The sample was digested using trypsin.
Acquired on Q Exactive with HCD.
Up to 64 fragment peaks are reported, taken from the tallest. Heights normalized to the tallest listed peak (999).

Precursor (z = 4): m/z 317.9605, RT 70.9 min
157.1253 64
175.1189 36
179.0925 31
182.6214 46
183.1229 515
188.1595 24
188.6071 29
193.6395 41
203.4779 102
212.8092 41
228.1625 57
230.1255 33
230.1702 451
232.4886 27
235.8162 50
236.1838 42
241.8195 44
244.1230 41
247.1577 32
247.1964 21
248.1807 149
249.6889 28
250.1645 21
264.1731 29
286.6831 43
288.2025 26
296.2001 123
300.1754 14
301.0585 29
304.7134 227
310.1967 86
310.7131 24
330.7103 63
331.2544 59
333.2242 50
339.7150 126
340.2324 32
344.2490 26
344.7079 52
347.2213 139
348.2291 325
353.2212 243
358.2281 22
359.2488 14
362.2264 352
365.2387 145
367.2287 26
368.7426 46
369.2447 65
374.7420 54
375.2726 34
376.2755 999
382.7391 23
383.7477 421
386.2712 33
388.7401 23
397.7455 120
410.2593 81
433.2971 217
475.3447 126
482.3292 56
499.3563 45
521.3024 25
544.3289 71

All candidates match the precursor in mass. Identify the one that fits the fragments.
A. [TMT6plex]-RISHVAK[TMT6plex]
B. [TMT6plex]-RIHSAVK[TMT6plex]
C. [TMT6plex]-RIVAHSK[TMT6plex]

Final answer: B, [TMT6plex]-RIHSAVK[TMT6plex]. Matched b and y ion counts: 6 for A, 9 for B and 4 for C.

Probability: 98%
What each peak is: 376.2755 [y(1) +K[TMT6plex]], 475.3447 [y(2) +V], 386.2712 [b(1) +[TMT6plex]-R], 193.6395 [b(1)++], 499.3563 [b(2) +I], 212.8092 [b(3)+++ +H], 362.2264 [b(4)++ +S], 241.8195 [b(4)+++], 397.7455 [b(5)++ +A], 359.2488 [y(1)-NH3], 482.3292 [b(2)-NH3], 310.1967 [b(3)-NH3++], 353.2212 [b(4)-H2O++], 388.7401 [b(5)-H2O++], 230.1702 [tag ion]